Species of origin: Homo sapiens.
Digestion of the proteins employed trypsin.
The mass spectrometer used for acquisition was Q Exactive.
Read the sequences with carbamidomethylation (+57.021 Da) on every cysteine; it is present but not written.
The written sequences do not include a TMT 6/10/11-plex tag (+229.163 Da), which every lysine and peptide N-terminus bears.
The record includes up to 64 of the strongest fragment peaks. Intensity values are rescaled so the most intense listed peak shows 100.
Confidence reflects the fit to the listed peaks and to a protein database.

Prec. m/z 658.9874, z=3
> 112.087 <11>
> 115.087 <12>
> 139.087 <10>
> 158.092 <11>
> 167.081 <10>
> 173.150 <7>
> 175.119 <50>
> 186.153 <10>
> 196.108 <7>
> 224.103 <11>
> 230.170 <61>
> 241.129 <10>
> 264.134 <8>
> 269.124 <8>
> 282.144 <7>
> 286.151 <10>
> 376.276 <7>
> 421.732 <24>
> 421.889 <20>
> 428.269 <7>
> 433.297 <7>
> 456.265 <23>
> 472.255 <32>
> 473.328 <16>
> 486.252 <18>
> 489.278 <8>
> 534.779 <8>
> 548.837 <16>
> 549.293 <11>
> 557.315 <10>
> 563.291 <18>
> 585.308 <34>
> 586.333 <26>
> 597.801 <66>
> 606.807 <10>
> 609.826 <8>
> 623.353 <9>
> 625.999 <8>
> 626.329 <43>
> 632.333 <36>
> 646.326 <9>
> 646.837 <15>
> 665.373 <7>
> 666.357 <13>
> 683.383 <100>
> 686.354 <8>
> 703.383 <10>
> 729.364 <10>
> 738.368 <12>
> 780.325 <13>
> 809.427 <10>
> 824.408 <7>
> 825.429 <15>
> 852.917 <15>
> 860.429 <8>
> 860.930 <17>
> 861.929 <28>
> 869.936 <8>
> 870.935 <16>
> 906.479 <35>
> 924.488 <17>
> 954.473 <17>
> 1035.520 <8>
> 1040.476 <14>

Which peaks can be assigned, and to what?
175.12 (y1), 489.28 (y4), 586.33 (y5), 683.38 (y6), 456.27 (b2), 585.31 (b3), 686.35 (b4), 421.73 (b5++), 486.25 (b6++), 534.78 (b7++), 563.29 (b8++), 158.09 (y1-NH3), 286.15 (y2-NH3), 472.26 (y4-NH3), 665.37 (y6-H2O), 666.36 (y6-NH3), 809.43 (y8-H3PO4), 906.48 (y9-H3PO4), 1035.52 (y10-H3PO4), 646.84 (y12-H3PO4++), 825.43 (b5-NH3), 954.47 (b6-NH3), 597.80 (b9-H3PO4++), 646.33 (b10-H3PO4++), 738.37 (b12-H3PO4++), 428.27 (a2), 557.32 (a3), 626.33 (precursor-H3PO4+++), 264.13 (int. PPS-H2O), 282.14 (int. PPS), 112.09 (Imm-R-NH3), 230.17 (cleaved tag)

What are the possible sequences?
PEETREPGS[+79.9663]PPSVQR
Assignment confidence: 99%
Next best: -

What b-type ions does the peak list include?
b2, b3, b4, b5, b6, b7 and b8.

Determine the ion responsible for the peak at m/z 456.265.
m/z 456.265 is identified as b2, representing the first 2 residues (PE), charge 1+.

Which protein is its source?
Coiled-coil domain-containing protein 86 (CCDC86, Q9H6F5), residues 39 to 53.

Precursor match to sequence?
The mass error is -0.4 ppm, as the calculated m/z is 658.9876.